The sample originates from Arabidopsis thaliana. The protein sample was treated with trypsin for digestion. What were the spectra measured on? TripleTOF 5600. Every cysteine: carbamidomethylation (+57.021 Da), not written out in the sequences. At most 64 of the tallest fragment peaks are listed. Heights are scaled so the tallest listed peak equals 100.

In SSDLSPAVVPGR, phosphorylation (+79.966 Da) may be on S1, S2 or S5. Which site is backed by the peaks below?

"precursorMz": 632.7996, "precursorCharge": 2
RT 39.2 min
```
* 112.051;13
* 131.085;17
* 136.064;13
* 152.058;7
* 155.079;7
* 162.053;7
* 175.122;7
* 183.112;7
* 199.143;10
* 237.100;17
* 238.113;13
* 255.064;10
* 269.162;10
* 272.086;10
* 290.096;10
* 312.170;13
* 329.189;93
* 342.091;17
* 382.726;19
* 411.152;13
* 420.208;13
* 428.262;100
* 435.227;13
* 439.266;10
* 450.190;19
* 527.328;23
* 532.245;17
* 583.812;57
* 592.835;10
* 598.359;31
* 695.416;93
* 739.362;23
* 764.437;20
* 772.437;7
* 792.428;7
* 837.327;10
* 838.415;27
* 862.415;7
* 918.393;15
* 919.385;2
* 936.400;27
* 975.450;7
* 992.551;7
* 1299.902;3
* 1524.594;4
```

The modification sits at S5, so the peptide is SSDLS(+79.97)PAVVPGR. ion(s): b3+ at 290.096 and y8+ at 862.415 | fits: S5 | does not fit: S2. The ion evidence from b3+ at 290.096 and y8+ at 862.415 matches a modified S5 and not a modification on S1.

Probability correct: 0.99
Fragment matches: 155.079: internal PG | 175.122: y1+ | 199.143: internal VV | 272.086: b3-H2O+ | 290.096: b3+ | 312.170: y3-NH3+ | 329.189: y3+ | 382.726: y8-H3PO4++ | 428.262: y4+ | 439.266: y9-H3PO4++ | 527.328: y5+ | 583.812: prec-H3PO4++ | 598.359: y6+ | 695.416: y7+ | 739.362: b8-H3PO4+ | 764.437: y8-H3PO4+ | 837.327: b8+ | 838.415: b9-H3PO4+ | 862.415: y8+ | 918.393: b9-H2O+ | 936.400: b9+ | 992.551: y10-H3PO4+